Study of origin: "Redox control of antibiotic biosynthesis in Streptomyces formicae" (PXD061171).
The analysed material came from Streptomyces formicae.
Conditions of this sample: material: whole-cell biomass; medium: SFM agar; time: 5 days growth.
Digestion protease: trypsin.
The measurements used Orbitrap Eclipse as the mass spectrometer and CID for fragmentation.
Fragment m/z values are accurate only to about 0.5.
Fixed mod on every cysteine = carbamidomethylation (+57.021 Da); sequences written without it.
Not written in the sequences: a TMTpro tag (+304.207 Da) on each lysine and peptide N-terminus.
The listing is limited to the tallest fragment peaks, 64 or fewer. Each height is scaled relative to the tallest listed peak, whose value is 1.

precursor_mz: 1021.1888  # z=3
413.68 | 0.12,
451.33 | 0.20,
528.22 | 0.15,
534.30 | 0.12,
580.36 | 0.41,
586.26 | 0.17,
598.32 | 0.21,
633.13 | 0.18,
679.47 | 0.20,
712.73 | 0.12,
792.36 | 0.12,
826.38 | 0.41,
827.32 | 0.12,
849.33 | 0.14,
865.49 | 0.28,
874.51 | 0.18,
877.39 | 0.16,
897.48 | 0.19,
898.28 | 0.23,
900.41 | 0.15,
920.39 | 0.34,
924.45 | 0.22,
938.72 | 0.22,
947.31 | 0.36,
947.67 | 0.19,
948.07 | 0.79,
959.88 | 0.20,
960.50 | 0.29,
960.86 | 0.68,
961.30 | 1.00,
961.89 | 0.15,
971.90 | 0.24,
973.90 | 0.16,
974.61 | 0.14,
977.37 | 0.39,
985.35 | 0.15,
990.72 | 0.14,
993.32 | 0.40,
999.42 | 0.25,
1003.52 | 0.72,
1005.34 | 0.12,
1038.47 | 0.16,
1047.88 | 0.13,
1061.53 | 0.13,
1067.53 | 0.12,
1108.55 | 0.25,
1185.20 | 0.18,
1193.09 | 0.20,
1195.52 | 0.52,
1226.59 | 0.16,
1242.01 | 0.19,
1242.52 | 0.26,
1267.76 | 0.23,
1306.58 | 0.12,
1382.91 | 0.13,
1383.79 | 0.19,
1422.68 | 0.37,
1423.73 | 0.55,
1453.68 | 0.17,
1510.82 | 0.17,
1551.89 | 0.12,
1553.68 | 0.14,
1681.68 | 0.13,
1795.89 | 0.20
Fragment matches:
451.33: y(1) +K
580.36: y(2) +E
679.47: y(3) +V
826.38: y(4) +F
413.68: y(4)++
897.48: y(5) +A
528.22: y(7)++ +SA
1267.76: y(9) +PD
1510.82: y(11) +QD
877.39: y(13)++ +IE
1195.52: b(8)
1422.68: b(10) +NI
898.28: b(13)++ +EQD
1242.01: b(20)++
974.61: y(15)-H2O++
1185.20: y(18)-H2O++
586.26: b(3)-H2O
1038.47: b(16)-H2O++ or y(7)-NH3
1047.88: y(16)++ or b(16)++
827.32: y(4) isotope
Possible peptides:
  EGIAYEEVNIEQDPDSAAFVEK	0.99
PTMs: only the fixed ones | Error: +0.7 ppm | Matched intensity: 28% | Species: Streptomyces formicae | Precursor neutral mass: 3060.545 Da